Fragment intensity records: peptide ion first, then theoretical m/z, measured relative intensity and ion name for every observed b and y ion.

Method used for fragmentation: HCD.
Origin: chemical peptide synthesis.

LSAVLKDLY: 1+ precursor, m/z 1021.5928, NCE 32
840.519: 408 "b8"
821.477: 48 "y7"
750.440: 31 "y6"
727.435: 935 "b7"
651.371: 313 "y5"
612.408: 63 "b6"
538.287: 611 "y4"
484.313: 237 "b5"
371.229: 999 "b4"
272.160: 420 "b3"
201.123: 123 "b2"

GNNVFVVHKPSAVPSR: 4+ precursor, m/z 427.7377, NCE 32
978.548: 25 "y9"
841.489: 124 "y8"
713.394: 659 "y7"
662.380: 182 "y12²⁺"
625.836: 38 "b12²⁺"
616.341: 86 "y6"
588.846: 138 "y11²⁺"
539.312: 178 "y10²⁺"
529.309: 36 "y5"
489.778: 132 "y9²⁺"
474.945: 16 "y13³⁺"
458.272: 37 "y4"
441.923: 72 "y12³⁺"
421.248: 101 "y8²⁺"
392.900: 24 "y11³⁺"
359.877: 13 "y10³⁺"
359.204: 999 "y3"
357.201: 66 "y7²⁺"
286.115: 33 "b3"
262.151: 110 "y2"
180.106: 172 "y3²⁺"
175.119: 225 "y1"
172.072: 194 "b2"

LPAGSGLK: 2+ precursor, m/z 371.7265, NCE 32
629.362: 520 "y7"
532.309: 650 "y6"
483.256: 77 "b6"
461.272: 324 "y5"
404.250: 67 "y4"
317.218: 47 "y3"
315.184: 999 "y7²⁺"
260.197: 61 "y2"
211.144: 64 "b2"
147.113: 313 "y1"

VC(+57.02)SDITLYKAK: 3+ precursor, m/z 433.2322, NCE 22
1038.583: 6 "y9"
951.551: 24 "y8"
836.524: 27 "y7"
789.381: 8 "b7"
723.440: 154 "y6"
676.297: 48 "b6"
622.392: 240 "y5"
599.810: 999 "y10²⁺"
575.249: 105 "b5"
519.795: 729 "y9²⁺"
509.308: 325 "y4"
476.279: 39 "y8²⁺"
462.165: 112 "b4"
418.766: 87 "y7²⁺"
362.224: 87 "y6²⁺"
347.138: 10 "b3"
346.245: 51 "y3"
311.700: 73 "y5²⁺"
260.106: 169 "b2"
255.158: 33 "y4²⁺"
218.150: 37 "y2"
147.113: 23 "y1"

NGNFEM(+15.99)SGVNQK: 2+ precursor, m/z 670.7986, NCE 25
1226.547: 21 "y11"
1194.484: 65 "b11"
1169.526: 121 "y10"
1066.426: 85 "b10"
1055.483: 827 "y9"
952.383: 113 "b9"
908.414: 999 "y8"
853.315: 29 "b8"
796.293: 30 "b7"
779.372: 722 "y7"
709.261: 72 "b6"
632.336: 643 "y6"
613.777: 199 "y11²⁺"
585.266: 265 "y10²⁺"
562.226: 89 "b5"
545.304: 375 "y5"
528.245: 230 "y9²⁺"
488.283: 108 "y4"
454.711: 28 "y8²⁺"
433.183: 296 "b4"
389.214: 858 "y3"
286.115: 500 "b3"
275.171: 191 "y2"
172.072: 308 "b2"
147.113: 195 "y1"

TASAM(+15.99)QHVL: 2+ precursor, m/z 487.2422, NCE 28
872.429: 85 "y8"
801.392: 999 "y7"
743.314: 42 "b7"
714.360: 216 "y6"
643.323: 226 "y5"
496.288: 65 "y4"
436.718: 90 "y8²⁺"
421.695: 30 "b8²⁺"
401.200: 201 "y7²⁺"
372.161: 39 "b7²⁺"
368.229: 96 "y3"
357.684: 55 "y6²⁺"
331.161: 17 "b4"
322.165: 47 "y5²⁺"
260.124: 80 "b3"
231.170: 53 "y2"
173.092: 690 "b2"
132.102: 34 "y1"